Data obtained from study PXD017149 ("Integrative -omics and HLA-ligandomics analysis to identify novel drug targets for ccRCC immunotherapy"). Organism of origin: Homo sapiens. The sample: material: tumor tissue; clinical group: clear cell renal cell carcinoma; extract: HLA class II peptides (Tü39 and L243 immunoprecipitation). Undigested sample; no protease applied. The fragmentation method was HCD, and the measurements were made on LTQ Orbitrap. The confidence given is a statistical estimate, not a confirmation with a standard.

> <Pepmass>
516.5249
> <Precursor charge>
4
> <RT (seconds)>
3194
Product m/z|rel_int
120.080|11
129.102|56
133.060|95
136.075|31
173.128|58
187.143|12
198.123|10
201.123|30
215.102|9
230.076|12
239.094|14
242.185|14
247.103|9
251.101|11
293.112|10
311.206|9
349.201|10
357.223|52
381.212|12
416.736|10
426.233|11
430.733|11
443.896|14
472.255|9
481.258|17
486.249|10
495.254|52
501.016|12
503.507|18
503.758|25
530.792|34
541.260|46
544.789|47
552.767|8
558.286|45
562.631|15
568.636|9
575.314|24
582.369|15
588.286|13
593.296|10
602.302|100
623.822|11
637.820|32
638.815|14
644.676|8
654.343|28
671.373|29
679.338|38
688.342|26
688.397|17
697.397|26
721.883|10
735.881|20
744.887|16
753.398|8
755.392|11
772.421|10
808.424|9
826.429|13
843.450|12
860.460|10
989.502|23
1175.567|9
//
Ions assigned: 133.060 y1, 247.103 y2, 575.314 y5, 688.397 y6, 201.123 b2, 357.223 b3, 582.369 b5, 697.397 b6, 349.201 b6(2+), 860.460 b7, 430.733 b7(2+), 989.502 b8, 495.254 b8(2+), 544.789 b9(2+), 602.302 b10(2+), 637.820 b11(2+), 688.342 b12(2+), 744.887 b13(2+), 568.636 b15(3+), 230.076 y2-17, 558.286 y5-17, 671.373 y6-17, 772.421 y7-17, 486.249 b8-18(2+), 593.296 b10-18(2+), 679.338 b12-18(2+), 735.881 b13-18(2+), 173.128 a2, 215.102 VD internal, 242.185 LK internal, 293.112 YE internal, 136.075 imm. Y
First choice: SLRPKDYEVDATLKSLNN
Probability: 99%
Alternative assignments: -
Modified residues: none; Monoisotopic mass: 2062.0695 Da; From protein: Collagen alpha-2(I) chain (COL1A2, P08123); Position in protein: 1127-1144; Observed mass: 2062.070 Da